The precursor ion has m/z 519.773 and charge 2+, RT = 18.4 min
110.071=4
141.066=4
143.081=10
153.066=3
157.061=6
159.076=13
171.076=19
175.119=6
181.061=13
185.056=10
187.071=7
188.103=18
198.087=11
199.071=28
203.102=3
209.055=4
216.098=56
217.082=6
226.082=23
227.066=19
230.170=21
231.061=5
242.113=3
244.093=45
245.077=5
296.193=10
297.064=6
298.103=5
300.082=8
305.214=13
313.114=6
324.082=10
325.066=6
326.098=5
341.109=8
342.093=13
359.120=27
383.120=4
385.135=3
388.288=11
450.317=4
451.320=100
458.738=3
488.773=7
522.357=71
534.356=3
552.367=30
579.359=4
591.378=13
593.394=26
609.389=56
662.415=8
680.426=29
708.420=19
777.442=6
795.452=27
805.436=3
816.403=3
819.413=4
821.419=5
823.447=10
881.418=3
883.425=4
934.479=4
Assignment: NEDAGTK[+304.2071] (near certain)
Modifications: a TMTpro tag on K7 | Chemical formula: C36[13C]7H72N10[15N]2O17 | Explained intensity: 56% | From protein: Protein phosphatase 1B (Ppm1b, Q99NF7) | Location: 465-471 | Species: Mus musculus | Precursor neutral mass: 1037.531 Da | Residues whose order the peaks leave open: N1-E2
Peak identities: 141.07: GT-H2O internal, 159.08: GT internal, 187.07: DA internal, 216.10: a2, 217.08: ED-CO internal, 226.08: b2-H2O, 227.07: b2-NH3, 244.09: b2, 245.08: ED internal, 305.21: intact tag, 341.11: b3-H2O, 342.09: b3-NH3, 359.12: b3, 451.32: y1, 534.36: y2-H2O, 552.37: y2, 591.38: y3-H2O, 609.39: y3, 662.42: y4-H2O, 680.43: y4, 777.44: y5-H2O, 795.45: y5

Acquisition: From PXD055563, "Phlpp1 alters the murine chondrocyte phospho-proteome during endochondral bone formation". The sample was obtained from Mus musculus. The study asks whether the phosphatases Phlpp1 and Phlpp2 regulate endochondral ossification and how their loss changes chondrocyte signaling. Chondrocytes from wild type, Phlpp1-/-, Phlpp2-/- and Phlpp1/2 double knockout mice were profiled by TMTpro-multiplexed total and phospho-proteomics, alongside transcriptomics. Conditions of this sample: material: chondrocytes; extract: total protein (unenriched); fraction: 04. Digestion protease: trypsin. The instrument was Orbitrap Fusion Lumos.